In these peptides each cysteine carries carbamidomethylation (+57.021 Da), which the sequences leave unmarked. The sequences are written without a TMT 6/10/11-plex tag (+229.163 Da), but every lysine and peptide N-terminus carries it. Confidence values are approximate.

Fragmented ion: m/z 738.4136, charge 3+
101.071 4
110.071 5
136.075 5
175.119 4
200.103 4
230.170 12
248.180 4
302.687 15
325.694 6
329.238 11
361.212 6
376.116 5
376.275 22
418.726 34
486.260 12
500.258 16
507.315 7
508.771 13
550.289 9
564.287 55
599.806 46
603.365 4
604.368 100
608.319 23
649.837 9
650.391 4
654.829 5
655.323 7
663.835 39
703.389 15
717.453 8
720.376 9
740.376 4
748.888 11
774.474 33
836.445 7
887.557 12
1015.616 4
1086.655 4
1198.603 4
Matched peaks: y1 +K at 376.275 | y2 +M at 507.315 | y3 +P at 604.368 | y3++ at 302.687 | y4 +L at 717.453 | y5 +G at 774.474 | y6 +L at 887.557 | y7 +Q at 1015.616 | y8 +A at 1086.655 | b1 +V at 329.238 | b4++ +PSH at 325.694 | b5++ +A at 361.212 | b6 +D at 836.445 | b6++ at 418.726 | b7++ +Y at 500.258 | b8++ +Q at 564.287 | b9 +A at 1198.603 | b9++ at 599.806 | b10++ +Q at 663.835 | b11++ +L at 720.376 | b12++ +G at 748.888 | b10-H2O++ at 654.829 | b10-NH3++ at 655.323 | b12-NH3++ at 740.376 | int QA at 200.103 | imm. Q at 101.071 | imm. H at 110.071 | imm. Y at 136.075 | whole tag at 230.170
Proposed sequence: VPSHADYQAQLGLPMK
Match confidence: 0.99
Bonds covered: 13 of 15
Protein match: Nickel ABC transporter, nickel/metallophore periplasmic binding protein (nikA, A0ABX6NJP1)
Species: Oceanidesulfovibrio marinus

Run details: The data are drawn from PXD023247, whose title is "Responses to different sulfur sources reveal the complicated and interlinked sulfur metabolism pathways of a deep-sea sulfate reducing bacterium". The material is from Oceanidesulfovibrio marinus. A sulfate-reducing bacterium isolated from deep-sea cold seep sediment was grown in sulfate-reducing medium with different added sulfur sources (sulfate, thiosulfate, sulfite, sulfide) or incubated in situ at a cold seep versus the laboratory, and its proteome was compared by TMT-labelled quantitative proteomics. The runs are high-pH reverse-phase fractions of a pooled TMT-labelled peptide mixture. Cells lysed by sonication in 8 M urea; reduced, alkylated, trypsin digested; TMT labelled, pooled; high-pH reverse-phase fractionation; nanoLC-MS/MS on Q Exactive Plus, NSI positive mode, data-dependent acquisition. Experimental condition: run type: fraction series; strain: CS1; material: cells. Proteins were subjected to digestion with trypsin. MS instrument: Q Exactive Plus | fragmentation: HCD.